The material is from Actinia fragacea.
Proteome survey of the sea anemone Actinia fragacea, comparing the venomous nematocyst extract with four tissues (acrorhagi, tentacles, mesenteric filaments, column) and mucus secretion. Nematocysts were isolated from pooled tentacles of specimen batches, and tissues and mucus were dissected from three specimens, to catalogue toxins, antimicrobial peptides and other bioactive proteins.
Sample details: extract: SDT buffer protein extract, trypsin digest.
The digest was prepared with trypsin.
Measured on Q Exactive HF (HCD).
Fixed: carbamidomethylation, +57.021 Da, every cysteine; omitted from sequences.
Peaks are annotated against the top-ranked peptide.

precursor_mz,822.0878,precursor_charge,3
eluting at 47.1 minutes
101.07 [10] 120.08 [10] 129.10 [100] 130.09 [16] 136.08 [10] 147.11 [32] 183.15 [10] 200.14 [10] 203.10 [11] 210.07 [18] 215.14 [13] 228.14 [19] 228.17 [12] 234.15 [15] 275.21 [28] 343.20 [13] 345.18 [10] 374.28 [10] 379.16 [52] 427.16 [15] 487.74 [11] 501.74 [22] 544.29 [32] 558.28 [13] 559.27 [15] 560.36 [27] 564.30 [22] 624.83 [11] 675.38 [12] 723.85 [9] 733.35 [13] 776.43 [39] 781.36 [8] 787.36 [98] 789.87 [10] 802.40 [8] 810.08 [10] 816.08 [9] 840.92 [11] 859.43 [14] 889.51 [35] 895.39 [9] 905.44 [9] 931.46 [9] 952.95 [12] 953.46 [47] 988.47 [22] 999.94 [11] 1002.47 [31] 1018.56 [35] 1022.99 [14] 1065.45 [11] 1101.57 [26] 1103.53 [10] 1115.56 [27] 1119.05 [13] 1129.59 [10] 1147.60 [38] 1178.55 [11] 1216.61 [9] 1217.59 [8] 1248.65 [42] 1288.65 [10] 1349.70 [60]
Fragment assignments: no assignments
First choice: unassigned